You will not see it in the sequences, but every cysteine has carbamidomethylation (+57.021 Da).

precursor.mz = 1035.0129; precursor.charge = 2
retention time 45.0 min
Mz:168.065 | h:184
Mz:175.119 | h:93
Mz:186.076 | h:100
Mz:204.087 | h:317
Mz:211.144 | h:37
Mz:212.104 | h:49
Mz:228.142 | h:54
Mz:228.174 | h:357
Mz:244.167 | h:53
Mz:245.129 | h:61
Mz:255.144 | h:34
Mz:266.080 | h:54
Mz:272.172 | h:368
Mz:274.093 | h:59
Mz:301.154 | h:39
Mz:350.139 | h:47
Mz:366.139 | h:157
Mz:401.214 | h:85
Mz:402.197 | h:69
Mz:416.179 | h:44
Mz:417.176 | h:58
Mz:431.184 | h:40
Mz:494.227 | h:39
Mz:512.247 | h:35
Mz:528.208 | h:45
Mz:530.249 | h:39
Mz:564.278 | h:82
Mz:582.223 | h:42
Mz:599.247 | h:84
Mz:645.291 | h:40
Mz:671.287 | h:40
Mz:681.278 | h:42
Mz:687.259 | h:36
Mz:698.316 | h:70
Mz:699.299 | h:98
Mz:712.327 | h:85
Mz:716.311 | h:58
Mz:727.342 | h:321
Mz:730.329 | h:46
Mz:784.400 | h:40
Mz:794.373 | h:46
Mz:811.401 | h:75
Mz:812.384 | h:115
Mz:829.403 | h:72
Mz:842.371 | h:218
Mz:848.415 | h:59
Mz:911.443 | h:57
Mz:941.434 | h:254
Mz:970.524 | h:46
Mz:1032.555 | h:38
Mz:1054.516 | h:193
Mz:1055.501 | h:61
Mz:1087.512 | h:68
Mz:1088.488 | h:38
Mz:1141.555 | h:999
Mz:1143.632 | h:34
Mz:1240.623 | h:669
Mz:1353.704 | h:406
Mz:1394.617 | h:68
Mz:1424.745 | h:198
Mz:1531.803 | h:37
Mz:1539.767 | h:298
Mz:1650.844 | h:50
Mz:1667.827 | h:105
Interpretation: VSNTQDALVSIVDYYEPR
Match confidence: very high
Other possibilities: -
Monoisotopic mass: 2068.0113 Da | Matched intensity: 66% | Bonds covered: 15 of 17 | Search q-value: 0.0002 | Protein: CD109 antigen (CD109, A0A3Q2H3X2) | Species: Equus caballus | Measured neutral mass: 2068.011 Da | Order not fixed by the main ion series: V1-N3
Peaks accounted for:
Mz:168.065 | h:184 | annotation:n/a
Mz:175.119 | h:93 | annotation:y1
Mz:186.076 | h:100 | annotation:n/a
Mz:204.087 | h:317 | annotation:n/a
Mz:211.144 | h:37 | annotation:n/a
Mz:212.104 | h:49 | annotation:n/a
Mz:228.142 | h:54 | annotation:n/a
Mz:228.174 | h:357 | annotation:n/a
Mz:244.167 | h:53 | annotation:n/a
Mz:245.129 | h:61 | annotation:n/a
Mz:255.144 | h:34 | annotation:y2-NH3
Mz:266.080 | h:54 | annotation:n/a
Mz:272.172 | h:368 | annotation:y2
Mz:274.093 | h:59 | annotation:n/a
Mz:301.154 | h:39 | annotation:b3
Mz:350.139 | h:47 | annotation:n/a
Mz:366.139 | h:157 | annotation:n/a
Mz:401.214 | h:85 | annotation:y3
Mz:402.197 | h:69 | annotation:b4
Mz:416.179 | h:44 | annotation:int TQDA
Mz:417.176 | h:58 | annotation:n/a
Mz:431.184 | h:40 | annotation:n/a
Mz:494.227 | h:39 | annotation:n/a
Mz:512.247 | h:35 | annotation:b5-H2O
Mz:528.208 | h:45 | annotation:n/a
Mz:530.249 | h:39 | annotation:b5
Mz:564.278 | h:82 | annotation:y4
Mz:582.223 | h:42 | annotation:n/a
Mz:599.247 | h:84 | annotation:n/a
Mz:645.291 | h:40 | annotation:b6
Mz:671.287 | h:40 | annotation:n/a
Mz:681.278 | h:42 | annotation:n/a
Mz:687.259 | h:36 | annotation:n/a
Mz:698.316 | h:70 | annotation:b7-H2O
Mz:699.299 | h:98 | annotation:b7-NH3
Mz:712.327 | h:85 | annotation:n/a
Mz:716.311 | h:58 | annotation:b7
Mz:727.342 | h:321 | annotation:y5
Mz:730.329 | h:46 | annotation:n/a
Mz:784.400 | h:40 | annotation:n/a
Mz:794.373 | h:46 | annotation:n/a
Mz:811.401 | h:75 | annotation:b8-H2O
Mz:812.384 | h:115 | annotation:b8-NH3
Mz:829.403 | h:72 | annotation:b8
Mz:842.371 | h:218 | annotation:y6
Mz:848.415 | h:59 | annotation:n/a
Mz:911.443 | h:57 | annotation:b9-NH3
Mz:941.434 | h:254 | annotation:y7
Mz:970.524 | h:46 | annotation:n/a
Mz:1032.555 | h:38 | annotation:n/a
Mz:1054.516 | h:193 | annotation:y8
Mz:1055.501 | h:61 | annotation:n/a
Mz:1087.512 | h:68 | annotation:n/a
Mz:1088.488 | h:38 | annotation:n/a
Mz:1141.555 | h:999 | annotation:y9
Mz:1143.632 | h:34 | annotation:n/a
Mz:1240.623 | h:669 | annotation:y10
Mz:1353.704 | h:406 | annotation:y11
Mz:1394.617 | h:68 | annotation:n/a
Mz:1424.745 | h:198 | annotation:y12
Mz:1531.803 | h:37 | annotation:n/a
Mz:1539.767 | h:298 | annotation:y13
Mz:1650.844 | h:50 | annotation:n/a
Mz:1667.827 | h:105 | annotation:y14

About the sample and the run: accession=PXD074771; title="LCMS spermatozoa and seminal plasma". Species: Equus caballus. The sample: material: seminal plasma. Digestion protease: trypsin. Instrument = Q Exactive HF; fragmentation = HCD.